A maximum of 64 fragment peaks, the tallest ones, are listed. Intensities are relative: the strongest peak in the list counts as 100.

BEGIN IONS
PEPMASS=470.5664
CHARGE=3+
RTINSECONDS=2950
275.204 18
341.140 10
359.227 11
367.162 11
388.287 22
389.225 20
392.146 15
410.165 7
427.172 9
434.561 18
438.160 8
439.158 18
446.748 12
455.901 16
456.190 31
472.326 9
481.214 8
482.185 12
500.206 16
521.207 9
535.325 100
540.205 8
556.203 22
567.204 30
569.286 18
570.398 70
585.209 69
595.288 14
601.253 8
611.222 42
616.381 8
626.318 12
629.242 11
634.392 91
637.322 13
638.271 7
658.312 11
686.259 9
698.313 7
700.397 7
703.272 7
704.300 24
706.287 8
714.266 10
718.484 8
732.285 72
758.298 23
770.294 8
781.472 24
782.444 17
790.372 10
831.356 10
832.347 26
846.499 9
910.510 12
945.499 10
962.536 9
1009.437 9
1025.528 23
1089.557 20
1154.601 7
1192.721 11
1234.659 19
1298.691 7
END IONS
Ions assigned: 275.204 [y2] | 388.287 [y3] | 446.748 [y7-H2O++] | 482.185 [b5-H2O] | 500.206 [b5] | 535.325 [y4] | 570.398 [y5-CH4SO] | 595.288 [y10-H2O++] | 611.222 [b6-H2O] | 629.242 [b6] | 634.392 [y5] | 758.298 [b7-H2O] | 781.472 [y6] | 910.510 [y7]
ID: TTAEN[Ammonia-loss]EFVM[Oxidation]LKK
Est. probability: 60%
Observed mass: 1408.677 Da

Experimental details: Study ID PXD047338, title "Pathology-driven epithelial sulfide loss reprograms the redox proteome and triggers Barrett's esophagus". The sample material stems from Homo sapiens. Biopsies lysed in HEN buffer with NBF-Cl; persulfidated proteins enriched (dimedone-based switch) or total proteome after methanol/chloroform precipitation; trypsin digestion, HLB desalting; nanoLC C18 gradient, timsTOF Pro 2 PASEF DDA; PEAKS Online. Sample conditions: material: esophageal biopsy. Proteins were proteolysed with trypsin. Spectra from timsTOF Pro 2.